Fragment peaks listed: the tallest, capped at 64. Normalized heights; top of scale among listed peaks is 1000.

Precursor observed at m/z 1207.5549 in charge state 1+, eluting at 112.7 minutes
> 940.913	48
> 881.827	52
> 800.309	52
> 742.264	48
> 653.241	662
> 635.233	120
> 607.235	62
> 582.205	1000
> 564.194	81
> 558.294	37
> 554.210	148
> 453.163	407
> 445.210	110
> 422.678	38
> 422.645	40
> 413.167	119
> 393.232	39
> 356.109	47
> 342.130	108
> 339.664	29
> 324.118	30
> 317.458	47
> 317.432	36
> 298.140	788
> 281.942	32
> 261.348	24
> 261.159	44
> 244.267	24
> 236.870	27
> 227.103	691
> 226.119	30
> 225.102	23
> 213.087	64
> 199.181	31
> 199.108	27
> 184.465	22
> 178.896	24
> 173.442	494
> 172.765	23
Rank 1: [Gln->pyro-Glu]-QEDPEAFLLY (prob. 0.99)
PTMs: cyclisation to pyroglutamate on the N-terminus
Calculated monoisotopic mass: 1206.5445 Da
Error: +2.6 ppm
Matched intensity: 79%
Cleavages seen: 5 of 9
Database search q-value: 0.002
Source protein: Ribosomal RNA-processing protein 8 (RRP8, O43159)
Protein positions: 271-280
Species: Homo sapiens
Neutral mass: 1206.548 Da
Order not fixed by the main ion series: Q1-D3, L8-Y10
Assigned peaks:
* 199.108 = int PE-CO
* 213.087 = a2
* 227.103 = int PE
* 261.159 = int FL
* 298.140 = int PEA
* 324.118 = int EDP-H2O
* 342.130 = int EDP
* 356.109 = b3
* 413.167 = int DPEA
* 445.210 = int PEAF
* 453.163 = b4
* 554.210 = a5
* 558.294 = int PEAFL
* 564.194 = b5-H2O
* 582.205 = b5
* 635.233 = b6-H2O
* 653.241 = b6
* 800.309 = b7

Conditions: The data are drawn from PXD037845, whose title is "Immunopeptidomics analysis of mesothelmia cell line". In terms of species, the sample is from Homo sapiens. HLA class I immunopeptidome of a patient-derived epithelioid mesothelioma cell line, explored to find candidate tumor antigens (cancer testis antigens, endogenous retrovirus-derived and modified peptides) for vaccines. HLA-I peptides were immunoprecipitated from one cell line and fractionated into 10 pooled RP-HPLC fractions, each analysed by LC-MS/MS. The peptides under study were measured in the absence of a protease digestion step. Recorded on Orbitrap Fusion.